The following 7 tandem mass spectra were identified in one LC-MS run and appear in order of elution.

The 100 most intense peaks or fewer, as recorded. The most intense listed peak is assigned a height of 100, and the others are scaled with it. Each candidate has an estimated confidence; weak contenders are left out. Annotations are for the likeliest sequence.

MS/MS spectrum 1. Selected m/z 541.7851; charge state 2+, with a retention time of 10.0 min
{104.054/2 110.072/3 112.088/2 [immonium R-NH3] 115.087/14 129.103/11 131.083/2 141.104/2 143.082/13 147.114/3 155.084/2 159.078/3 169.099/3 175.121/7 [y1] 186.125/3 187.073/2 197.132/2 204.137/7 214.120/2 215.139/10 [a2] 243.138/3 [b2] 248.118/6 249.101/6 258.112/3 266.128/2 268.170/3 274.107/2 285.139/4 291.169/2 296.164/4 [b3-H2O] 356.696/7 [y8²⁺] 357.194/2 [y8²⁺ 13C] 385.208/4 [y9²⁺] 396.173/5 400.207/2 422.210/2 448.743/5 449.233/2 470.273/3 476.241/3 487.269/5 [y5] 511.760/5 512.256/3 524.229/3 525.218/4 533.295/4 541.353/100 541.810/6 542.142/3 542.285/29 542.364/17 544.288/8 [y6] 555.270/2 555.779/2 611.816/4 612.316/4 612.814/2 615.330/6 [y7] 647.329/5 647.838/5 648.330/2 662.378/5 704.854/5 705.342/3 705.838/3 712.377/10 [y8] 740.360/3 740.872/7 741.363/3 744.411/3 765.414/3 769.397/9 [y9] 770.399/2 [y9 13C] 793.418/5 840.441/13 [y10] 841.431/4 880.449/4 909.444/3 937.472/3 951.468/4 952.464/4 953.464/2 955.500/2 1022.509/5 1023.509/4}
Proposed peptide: EIAGPAGPSGAR
ID confidence: very strong
Mods: none | Backbone bonds with an ion: 7 of 11

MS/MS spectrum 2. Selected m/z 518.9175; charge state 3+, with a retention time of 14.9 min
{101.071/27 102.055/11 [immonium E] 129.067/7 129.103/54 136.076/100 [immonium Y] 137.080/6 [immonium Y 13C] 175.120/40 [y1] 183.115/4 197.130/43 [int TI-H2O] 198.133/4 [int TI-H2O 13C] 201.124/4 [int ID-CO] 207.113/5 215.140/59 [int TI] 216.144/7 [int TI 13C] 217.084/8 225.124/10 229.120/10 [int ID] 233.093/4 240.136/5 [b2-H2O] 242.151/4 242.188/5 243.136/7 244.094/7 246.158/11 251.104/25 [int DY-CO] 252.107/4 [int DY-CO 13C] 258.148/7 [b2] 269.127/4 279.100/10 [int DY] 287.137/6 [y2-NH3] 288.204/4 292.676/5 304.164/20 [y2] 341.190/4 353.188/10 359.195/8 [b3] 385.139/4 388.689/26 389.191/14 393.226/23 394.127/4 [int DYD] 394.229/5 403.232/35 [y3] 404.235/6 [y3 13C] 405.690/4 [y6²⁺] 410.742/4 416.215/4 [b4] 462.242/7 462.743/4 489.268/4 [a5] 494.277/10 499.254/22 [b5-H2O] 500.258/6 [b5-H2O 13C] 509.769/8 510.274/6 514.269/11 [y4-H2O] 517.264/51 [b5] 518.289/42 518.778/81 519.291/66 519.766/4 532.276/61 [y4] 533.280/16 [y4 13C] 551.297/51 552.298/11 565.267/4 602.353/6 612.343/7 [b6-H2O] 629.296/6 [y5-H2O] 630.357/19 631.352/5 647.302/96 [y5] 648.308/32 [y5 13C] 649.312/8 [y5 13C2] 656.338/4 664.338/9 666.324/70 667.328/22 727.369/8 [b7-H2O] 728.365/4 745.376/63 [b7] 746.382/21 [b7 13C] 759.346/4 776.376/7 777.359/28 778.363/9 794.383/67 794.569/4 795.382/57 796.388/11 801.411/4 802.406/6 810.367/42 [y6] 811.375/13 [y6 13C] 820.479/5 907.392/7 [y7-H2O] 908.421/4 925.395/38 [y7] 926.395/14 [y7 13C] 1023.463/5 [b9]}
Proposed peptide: KETGTIDYDEVER
ID confidence: very strong
Mods: none | Backbone bonds with an ion: 11 of 12

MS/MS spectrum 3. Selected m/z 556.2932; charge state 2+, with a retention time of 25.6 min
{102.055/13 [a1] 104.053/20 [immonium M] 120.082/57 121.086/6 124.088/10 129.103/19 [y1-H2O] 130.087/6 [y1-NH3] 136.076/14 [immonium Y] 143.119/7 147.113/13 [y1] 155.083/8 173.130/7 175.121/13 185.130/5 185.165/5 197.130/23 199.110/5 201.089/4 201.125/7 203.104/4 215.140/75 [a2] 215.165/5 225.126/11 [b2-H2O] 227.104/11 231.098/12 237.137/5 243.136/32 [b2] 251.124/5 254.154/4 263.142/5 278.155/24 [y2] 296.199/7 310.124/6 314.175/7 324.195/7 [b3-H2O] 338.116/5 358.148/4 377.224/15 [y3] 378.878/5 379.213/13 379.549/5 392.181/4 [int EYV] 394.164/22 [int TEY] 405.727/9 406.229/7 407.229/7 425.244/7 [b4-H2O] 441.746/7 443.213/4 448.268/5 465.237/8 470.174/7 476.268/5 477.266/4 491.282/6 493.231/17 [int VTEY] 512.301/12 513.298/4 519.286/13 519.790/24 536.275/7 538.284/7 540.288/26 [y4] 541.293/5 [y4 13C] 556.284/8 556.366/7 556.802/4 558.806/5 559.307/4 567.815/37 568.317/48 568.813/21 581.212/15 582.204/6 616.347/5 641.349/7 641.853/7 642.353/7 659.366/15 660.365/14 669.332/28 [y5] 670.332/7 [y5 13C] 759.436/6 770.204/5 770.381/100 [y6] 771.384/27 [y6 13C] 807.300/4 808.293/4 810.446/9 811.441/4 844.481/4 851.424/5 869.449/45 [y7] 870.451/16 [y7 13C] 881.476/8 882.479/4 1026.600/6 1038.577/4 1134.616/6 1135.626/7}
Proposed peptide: ELVTEYVMK
ID confidence: very strong
Mods: none | Backbone bonds with an ion: 7 of 8

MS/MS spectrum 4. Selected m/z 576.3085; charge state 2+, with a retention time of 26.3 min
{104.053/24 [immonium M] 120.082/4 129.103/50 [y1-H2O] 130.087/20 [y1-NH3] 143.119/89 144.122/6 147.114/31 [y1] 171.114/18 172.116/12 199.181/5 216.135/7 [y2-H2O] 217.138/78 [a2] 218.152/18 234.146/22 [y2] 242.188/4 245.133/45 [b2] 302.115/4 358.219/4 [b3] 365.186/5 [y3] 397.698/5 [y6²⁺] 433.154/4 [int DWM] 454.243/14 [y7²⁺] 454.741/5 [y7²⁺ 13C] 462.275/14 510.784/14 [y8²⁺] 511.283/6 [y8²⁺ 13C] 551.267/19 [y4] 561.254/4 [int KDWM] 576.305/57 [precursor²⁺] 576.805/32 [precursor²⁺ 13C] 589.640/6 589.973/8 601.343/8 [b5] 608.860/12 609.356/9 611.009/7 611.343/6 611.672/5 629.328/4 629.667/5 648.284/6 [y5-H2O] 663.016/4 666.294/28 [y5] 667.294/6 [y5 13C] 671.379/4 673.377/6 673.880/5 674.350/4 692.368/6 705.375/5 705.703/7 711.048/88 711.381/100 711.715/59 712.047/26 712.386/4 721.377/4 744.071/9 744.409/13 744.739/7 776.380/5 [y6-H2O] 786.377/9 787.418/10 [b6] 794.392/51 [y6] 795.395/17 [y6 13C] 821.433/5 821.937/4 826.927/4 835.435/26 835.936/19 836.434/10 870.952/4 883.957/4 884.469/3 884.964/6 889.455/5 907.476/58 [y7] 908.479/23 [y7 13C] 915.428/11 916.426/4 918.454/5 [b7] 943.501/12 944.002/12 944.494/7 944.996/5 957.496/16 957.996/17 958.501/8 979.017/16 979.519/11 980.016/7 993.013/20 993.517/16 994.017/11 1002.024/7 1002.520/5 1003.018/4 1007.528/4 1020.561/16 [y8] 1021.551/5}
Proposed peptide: MLIKDWMSK
ID confidence: strong
Mods: none | Backbone bonds with an ion: 8 of 8

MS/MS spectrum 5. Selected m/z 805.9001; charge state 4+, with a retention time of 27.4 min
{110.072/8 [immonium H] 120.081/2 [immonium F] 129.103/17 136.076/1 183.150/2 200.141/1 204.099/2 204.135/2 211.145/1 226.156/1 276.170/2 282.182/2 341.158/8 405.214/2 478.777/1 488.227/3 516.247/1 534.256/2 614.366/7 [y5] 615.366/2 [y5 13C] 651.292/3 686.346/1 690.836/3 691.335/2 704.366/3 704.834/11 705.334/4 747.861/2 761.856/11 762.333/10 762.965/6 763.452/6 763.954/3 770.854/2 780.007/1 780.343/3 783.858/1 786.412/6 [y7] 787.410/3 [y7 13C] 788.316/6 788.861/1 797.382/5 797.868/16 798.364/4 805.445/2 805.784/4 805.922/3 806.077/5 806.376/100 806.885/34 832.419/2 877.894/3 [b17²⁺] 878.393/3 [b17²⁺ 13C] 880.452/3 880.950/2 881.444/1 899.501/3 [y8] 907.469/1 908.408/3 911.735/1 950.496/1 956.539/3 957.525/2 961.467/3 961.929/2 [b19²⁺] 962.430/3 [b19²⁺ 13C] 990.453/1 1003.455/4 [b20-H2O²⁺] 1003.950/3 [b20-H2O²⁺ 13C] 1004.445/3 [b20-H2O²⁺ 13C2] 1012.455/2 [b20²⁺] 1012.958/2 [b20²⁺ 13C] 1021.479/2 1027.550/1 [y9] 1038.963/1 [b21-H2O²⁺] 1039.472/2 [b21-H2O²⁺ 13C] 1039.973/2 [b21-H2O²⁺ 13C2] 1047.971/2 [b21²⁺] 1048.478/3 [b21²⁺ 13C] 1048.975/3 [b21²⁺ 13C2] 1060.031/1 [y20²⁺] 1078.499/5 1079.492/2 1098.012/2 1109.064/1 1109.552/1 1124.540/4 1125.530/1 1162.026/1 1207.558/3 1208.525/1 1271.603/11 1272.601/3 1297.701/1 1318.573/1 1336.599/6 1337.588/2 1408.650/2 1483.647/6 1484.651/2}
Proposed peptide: DGIHGATFSSEELHEGSPATAVQIGDPITQR
ID confidence: strong
Mods: none | Backbone bonds with an ion: 9 of 30

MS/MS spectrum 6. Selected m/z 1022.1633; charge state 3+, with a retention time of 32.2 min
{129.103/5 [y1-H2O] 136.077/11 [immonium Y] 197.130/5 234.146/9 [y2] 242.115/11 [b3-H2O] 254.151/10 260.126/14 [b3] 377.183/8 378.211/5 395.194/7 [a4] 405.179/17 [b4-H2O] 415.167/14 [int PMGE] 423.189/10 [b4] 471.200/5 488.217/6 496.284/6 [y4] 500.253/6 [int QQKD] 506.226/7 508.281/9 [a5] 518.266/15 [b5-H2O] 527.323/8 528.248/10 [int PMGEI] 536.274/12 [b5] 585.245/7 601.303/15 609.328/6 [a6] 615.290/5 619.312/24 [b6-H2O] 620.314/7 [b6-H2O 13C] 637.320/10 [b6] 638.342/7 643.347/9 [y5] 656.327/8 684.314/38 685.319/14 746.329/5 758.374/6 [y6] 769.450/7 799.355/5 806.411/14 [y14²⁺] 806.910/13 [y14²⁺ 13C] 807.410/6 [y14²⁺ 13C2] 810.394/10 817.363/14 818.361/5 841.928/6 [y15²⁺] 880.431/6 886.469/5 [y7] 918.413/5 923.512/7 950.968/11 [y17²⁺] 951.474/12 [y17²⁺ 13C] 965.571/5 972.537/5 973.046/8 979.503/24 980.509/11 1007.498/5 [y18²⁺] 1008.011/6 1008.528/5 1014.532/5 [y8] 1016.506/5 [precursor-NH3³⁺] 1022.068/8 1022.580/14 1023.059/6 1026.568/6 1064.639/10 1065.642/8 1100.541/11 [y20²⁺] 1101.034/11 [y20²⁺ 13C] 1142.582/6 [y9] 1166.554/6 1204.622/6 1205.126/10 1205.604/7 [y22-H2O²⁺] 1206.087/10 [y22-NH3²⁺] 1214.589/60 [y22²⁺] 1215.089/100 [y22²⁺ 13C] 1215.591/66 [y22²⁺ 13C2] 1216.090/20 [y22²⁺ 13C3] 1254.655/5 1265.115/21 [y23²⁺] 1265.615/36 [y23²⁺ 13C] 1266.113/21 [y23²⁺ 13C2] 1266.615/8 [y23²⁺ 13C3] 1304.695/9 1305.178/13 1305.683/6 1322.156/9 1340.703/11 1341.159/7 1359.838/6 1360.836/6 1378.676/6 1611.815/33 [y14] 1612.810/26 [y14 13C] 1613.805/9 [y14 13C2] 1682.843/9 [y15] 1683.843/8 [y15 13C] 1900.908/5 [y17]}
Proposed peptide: TGTYLTPMGEISMAPSGEVQQKDFYVSK
ID confidence: very strong
Mods: none | Backbone bonds with an ion: 16 of 27

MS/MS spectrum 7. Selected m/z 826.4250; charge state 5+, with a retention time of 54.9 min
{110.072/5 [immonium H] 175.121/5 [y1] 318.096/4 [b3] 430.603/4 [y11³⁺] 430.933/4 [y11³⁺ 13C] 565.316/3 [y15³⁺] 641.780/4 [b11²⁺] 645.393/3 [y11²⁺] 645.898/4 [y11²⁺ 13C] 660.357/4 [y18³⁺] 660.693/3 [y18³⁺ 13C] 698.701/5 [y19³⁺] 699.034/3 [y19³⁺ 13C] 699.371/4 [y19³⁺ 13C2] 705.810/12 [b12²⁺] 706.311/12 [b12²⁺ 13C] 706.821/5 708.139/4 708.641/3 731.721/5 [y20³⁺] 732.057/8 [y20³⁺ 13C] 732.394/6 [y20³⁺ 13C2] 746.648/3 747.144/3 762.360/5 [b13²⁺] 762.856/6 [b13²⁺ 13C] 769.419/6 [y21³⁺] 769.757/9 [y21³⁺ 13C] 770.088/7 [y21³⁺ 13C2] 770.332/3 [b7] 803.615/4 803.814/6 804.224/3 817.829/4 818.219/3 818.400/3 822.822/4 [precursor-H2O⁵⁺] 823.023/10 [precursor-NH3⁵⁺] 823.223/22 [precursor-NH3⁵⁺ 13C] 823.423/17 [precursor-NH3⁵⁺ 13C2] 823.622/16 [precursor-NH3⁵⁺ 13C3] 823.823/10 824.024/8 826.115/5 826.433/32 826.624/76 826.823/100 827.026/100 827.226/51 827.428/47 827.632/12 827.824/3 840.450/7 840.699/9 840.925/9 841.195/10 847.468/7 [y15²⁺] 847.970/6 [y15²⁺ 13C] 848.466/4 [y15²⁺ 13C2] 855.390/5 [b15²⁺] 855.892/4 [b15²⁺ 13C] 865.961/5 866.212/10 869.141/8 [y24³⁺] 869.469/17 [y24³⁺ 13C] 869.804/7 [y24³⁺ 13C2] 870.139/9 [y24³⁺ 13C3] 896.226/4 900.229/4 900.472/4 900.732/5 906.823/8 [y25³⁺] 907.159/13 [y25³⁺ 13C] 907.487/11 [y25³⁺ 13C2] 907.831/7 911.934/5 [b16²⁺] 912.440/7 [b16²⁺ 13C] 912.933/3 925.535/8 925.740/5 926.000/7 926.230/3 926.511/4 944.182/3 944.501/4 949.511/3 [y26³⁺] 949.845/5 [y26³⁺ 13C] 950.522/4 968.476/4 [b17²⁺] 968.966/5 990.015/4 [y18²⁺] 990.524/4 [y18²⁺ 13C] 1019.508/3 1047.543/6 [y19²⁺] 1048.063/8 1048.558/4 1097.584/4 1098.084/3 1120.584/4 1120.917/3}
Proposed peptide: DSDLTHTPMFHQIEGLLVDEGVSMADLRGTLTAFVRR
ID confidence: strong
Mods: none | Backbone bonds with an ion: 13 of 36

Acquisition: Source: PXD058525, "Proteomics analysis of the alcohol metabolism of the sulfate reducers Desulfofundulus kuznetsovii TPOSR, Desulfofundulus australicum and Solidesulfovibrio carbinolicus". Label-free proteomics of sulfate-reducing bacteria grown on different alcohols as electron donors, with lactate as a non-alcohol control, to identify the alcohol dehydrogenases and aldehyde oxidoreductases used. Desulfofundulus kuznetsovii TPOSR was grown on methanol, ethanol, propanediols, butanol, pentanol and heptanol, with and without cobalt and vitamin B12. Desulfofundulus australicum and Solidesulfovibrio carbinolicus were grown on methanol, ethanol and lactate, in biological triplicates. The sample: material: cells; genotype: wild type; treatment: electron donor: ethanol; dose: 20 mM; medium: sulfate basal medium with cobalt and vitamin B12; time: mid-exponential phase. Protein cleavage by trypsin. Instrument: Orbitrap Exploris 480 (fragmentation by HCD).